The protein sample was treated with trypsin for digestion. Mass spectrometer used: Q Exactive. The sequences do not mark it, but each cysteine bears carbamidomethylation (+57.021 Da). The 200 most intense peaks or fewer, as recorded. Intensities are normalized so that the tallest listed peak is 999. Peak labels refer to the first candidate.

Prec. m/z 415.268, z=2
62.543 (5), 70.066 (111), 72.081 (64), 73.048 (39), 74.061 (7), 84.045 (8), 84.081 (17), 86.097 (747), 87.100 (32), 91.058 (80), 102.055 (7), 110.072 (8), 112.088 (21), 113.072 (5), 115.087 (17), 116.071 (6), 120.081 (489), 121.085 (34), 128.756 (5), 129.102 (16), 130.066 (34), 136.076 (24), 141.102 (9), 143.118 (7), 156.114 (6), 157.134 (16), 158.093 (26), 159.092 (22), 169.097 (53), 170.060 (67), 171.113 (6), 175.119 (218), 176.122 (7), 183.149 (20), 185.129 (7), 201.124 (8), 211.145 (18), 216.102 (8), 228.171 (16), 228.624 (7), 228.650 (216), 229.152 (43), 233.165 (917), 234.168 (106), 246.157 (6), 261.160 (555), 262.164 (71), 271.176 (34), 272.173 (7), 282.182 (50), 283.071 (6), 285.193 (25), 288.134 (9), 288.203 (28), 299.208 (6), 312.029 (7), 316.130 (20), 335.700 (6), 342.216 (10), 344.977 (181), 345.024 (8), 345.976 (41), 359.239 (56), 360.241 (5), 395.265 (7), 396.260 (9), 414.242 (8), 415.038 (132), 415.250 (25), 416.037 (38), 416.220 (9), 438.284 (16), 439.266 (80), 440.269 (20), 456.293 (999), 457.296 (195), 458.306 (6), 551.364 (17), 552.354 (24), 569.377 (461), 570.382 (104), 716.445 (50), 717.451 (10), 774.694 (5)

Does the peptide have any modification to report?
Nope.

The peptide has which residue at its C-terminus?
Arginine (R)

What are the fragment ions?
175.119 is y1; 288.203 is y2; 359.239 is y3; 456.293 is y4; 228.650 is y4(2+); 569.377 is y5; 285.193 is y5(2+); 716.445 is y6; 261.160 is b2; 158.093 is y1-NH3; 271.176 is y2-NH3; 342.216 is y3-NH3; 438.284 is y4-H2O; 439.266 is y4-NH3; 552.354 is y5-NH3; 233.165 is a2; 141.102 is internal PA-CO; 157.134 is internal AL-CO; 169.097 is internal PA; 183.149 is internal LP-CO; 185.129 is internal AL; 211.145 is internal LP; 282.182 is internal LPA; 395.265 is internal LPAL; 70.066 is immonium P; 86.097 is immonium L/I; 112.088 is immonium R-NH3; 120.081 is immonium F; 87.100 is immonium L/I 13C; 121.085 is immonium F 13C; 176.122 is y1 13C; 229.152 is y4(2+) 13C; 234.168 is a2 13C; 262.164 is b2 13C; 360.241 is y3 13C; 440.269 is y4-NH3 13C; 457.296 is y4 13C; 570.382 is y5 13C; 717.451 is y6 13C

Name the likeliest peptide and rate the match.
- LFLPALR: 0.99